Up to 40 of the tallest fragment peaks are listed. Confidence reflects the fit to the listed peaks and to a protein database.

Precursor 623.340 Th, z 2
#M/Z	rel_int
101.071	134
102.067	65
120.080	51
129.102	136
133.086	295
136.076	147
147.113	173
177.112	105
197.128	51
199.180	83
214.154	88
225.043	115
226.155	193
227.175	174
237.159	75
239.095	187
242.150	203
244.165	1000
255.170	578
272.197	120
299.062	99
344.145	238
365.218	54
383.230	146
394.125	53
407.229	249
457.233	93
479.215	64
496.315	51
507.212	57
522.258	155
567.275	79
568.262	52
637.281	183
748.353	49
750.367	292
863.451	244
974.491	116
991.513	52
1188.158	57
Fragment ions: 147.113: y1+, 244.165: y2+, 407.229: y3+, 522.258: y4+, 637.281: y5+, 750.367: y6+, 863.451: y7+, 991.513: y8+, 255.170: b2+, 383.230: b3+, 496.315: b4+, 129.102: y1-H2O+, 226.155: y2-H2O+, 974.491: y8-NH3+, 237.159: b2-H2O+, 365.218: b3-H2O+, 227.175: a2+, 214.154: internal IQ-CO, 242.150: internal IQ, 344.145: internal LDD, 394.125: internal DDY, 457.233: internal LLDD, 507.212: internal LDDY, 101.071: Imm-Q, 136.076: Imm-Y
Top hit: [Formyl]-IIQLLDDYPK
Confidence: 80%

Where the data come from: Species of origin: Homo sapiens. Sample conditions: strain: MCF-7; material: cells; health: breast cancer cell line; extract: anti-Flag affinity purification. For digestion, trypsin was used. The instrument in this experiment was Q Exactive; ions were fragmented by HCD.